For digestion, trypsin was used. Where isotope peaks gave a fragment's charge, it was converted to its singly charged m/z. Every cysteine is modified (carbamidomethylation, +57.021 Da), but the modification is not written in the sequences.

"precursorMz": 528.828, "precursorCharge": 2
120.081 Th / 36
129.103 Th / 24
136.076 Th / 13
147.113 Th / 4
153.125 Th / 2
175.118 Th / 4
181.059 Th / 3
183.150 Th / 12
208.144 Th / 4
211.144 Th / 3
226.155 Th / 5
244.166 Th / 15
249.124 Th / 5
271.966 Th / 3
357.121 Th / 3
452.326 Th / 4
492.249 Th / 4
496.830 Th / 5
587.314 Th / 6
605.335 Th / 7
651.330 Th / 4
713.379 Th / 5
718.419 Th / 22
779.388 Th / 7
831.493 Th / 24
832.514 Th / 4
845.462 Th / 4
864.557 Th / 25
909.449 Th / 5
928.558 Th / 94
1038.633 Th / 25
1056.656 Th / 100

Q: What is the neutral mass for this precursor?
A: First m/z − 1.00728, then × 2: 1055.641 Da.

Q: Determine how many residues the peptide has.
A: Its length is 9 residues.

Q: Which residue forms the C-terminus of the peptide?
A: Lysine (K)

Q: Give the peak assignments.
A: 129.103 = y1-H2O, 147.113 = y1, 208.144 = b2-H2O, 226.155 = b2, 244.166 = y2, 452.326 = b4, 492.249 = y4, 496.830 = parent-CH4SO++, 605.335 = y5, 718.419 = y6, 831.493 = y7, 864.557 = y8-CH4SO, 928.558 = y8, 1056.656 = parent

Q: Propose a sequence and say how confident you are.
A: KPLILM(+15.99)TPK
Estimated confidence: 99%

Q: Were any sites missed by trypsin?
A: None were missed.